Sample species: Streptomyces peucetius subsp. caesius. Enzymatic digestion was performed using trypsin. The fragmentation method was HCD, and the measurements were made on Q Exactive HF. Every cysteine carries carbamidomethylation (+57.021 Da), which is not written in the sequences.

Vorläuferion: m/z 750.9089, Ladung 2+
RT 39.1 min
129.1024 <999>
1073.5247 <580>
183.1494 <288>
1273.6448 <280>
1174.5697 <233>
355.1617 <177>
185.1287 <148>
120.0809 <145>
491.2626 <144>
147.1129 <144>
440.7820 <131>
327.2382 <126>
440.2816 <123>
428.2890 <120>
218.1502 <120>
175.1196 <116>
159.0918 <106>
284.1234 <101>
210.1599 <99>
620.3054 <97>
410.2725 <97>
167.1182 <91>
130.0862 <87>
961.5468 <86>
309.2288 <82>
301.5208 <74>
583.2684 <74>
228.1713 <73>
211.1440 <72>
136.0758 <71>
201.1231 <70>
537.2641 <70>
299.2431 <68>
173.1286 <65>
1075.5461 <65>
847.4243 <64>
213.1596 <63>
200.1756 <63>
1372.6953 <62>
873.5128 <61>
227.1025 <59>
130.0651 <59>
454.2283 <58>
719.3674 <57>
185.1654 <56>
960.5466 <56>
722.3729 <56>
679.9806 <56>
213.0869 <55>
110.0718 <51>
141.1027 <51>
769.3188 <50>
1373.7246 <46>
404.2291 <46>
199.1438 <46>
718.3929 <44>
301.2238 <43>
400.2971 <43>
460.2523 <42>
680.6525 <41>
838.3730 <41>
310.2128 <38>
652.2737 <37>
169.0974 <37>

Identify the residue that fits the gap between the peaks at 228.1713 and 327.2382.
The difference is 99.0669, which corresponds to valine (V), residue mass 99.0684.

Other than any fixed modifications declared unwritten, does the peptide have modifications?
No.

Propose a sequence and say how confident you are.
KVVTPEQVESWAK
Confidence in the match: 99%

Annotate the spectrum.
129.10 y1-H2O
130.09 y1-NH3
147.11 y1
159.09 imm. W
199.14 int(VV)
200.18 a2
201.12 y2-NH3
210.16 b2-H2O
211.14 b2-NH3
218.15 y2
227.10 int(PE)
228.17 b2
299.24 a3
309.23 b3-H2O
310.21 b3-NH3
327.24 b3
355.16 int(PEQ)
404.23 y3
410.27 b4-H2O
428.29 b4
454.23 int(PEQV)
491.26 y4
537.26 y9++
583.27 int(PEQVE)
620.31 y5
719.37 y6
847.42 y7
1073.52 y9
1174.57 y10
1273.64 y11
1372.70 y12

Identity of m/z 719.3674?
m/z 719.3674 is due to y6, that is, the last 6 residues (VESWAK), charge 1+.

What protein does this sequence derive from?
Ferric nitrobindin-like protein (OGH68_16850, A0ABY6I7N0), residues 164 to 176.

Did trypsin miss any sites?
Missed sites: 1, after K1.